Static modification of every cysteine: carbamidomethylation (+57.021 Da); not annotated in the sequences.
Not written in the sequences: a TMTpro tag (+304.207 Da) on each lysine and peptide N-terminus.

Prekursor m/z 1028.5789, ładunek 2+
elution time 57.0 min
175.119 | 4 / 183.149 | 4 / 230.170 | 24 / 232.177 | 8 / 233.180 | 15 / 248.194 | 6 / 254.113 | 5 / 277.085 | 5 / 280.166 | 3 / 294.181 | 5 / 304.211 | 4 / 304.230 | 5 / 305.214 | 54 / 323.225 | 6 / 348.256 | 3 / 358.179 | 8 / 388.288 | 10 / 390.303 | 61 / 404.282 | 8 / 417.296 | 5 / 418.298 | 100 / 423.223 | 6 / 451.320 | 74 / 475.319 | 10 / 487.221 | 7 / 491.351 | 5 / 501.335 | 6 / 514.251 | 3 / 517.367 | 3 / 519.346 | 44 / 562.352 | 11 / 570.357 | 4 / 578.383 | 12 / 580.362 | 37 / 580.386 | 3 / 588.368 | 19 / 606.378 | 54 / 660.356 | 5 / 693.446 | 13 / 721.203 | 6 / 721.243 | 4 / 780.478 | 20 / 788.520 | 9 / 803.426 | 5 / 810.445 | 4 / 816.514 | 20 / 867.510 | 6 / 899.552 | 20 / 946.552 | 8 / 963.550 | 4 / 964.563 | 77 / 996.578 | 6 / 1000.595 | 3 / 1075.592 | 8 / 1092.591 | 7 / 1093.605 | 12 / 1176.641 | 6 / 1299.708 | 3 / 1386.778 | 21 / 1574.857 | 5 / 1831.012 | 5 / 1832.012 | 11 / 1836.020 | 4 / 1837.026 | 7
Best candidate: ITSPLM(ox)EPSSIEK (0.99)
Mass error: +0.7 ppm; Intensity explained: 79%; Bond coverage: 11 of 12; Protein's organism: Rattus norvegicus; Order not fixed by the main ion series: P4-L5
Fragment ions: y1 451.320, y2 580.362, y3 693.446, y4 780.478, y5 867.510, y6 964.563, y7 1093.605, b1 418.298, b2 519.346, b3 606.378, b5 816.514, b6 963.550, b7 1092.591, y2-H2O 562.352, y6-H2O 946.552, y7-H2O 1075.592, y8-CH4SO 1176.641, y10-CH4SO 1386.778, y12-CH4SO 1574.857, b2-H2O 501.335, b3-H2O 588.368, b6-CH4SO 899.552, b10-CH4SO 1299.708, a1 390.303, a2 491.351, a3 578.383, a5 788.520, parent-CH4SO++ 996.578, internal-M(ox)E 277.085, internal-PLM(ox) 358.179, internal-PLM(ox)E 487.221, internal-PSSIE 514.251, intact tag 305.214

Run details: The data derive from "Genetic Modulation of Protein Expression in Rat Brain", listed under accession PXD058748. In terms of species, the sample is from Rattus norvegicus. Proteolytic enzyme: trypsin. Instrument: Orbitrap Fusion (fragmentation by HCD).